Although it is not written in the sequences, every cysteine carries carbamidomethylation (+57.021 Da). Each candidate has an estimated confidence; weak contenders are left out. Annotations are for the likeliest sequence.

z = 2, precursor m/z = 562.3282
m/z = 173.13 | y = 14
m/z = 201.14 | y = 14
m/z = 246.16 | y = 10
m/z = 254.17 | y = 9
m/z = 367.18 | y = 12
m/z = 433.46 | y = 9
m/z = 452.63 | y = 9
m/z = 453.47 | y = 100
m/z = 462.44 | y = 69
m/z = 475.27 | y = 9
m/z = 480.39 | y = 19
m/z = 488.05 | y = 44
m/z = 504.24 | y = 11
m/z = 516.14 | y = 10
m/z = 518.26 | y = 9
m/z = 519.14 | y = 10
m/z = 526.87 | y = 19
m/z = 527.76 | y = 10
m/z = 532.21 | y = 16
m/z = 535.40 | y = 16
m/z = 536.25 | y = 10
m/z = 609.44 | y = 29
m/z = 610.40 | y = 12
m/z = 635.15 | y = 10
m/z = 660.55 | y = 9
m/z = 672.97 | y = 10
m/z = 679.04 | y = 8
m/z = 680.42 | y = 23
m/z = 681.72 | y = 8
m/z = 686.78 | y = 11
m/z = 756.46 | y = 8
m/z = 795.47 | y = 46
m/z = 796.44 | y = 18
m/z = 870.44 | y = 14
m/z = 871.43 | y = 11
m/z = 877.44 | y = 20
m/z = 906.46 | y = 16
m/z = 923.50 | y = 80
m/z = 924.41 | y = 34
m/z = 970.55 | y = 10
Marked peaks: 453.47 is y8-H2O^2; 923.50 is y8; 462.44 is y8^2 or y4-H2O; 795.47 is y7; 924.41 is y8+i; 609.44 is y5; 680.42 is y6; 480.39 is y4; 796.44 is y7+i; 906.46 is y8-NH3; 870.44 is b8; 201.14 is b2; 173.13 is a2; 610.40 is y5+i; 367.18 is y3; 254.17 is y2
Best candidate: SIQDAELLVK[+8.0142] - confident
Chemical formula: C43[13C]6H86N10[15N]2O17; Calculated monoisotopic mass: 1122.6376 Da; Precursor error: +3.8 ppm; Bond coverage: 7 of 9; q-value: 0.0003; From protein: Microtubule-actin cross-linking factor 1, isoforms 1/2/3/4/5 (MACF1, Q9UPN3); Species: Homo sapiens; Neutral mass: 1122.642 Da; Order not fixed by the main ion series: S1-I2, V9-K10

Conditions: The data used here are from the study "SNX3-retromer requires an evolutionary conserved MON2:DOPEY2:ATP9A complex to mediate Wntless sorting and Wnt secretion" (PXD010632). Species of origin: Homo sapiens. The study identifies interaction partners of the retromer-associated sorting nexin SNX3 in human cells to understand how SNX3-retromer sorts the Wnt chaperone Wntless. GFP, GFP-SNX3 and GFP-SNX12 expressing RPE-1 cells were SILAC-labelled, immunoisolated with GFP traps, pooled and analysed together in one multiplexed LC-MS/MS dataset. Proteolysis: trypsin. Instrument: LTQ Orbitrap Velos, CID. The fragment scans are low resolution (about ±0.5 m/z).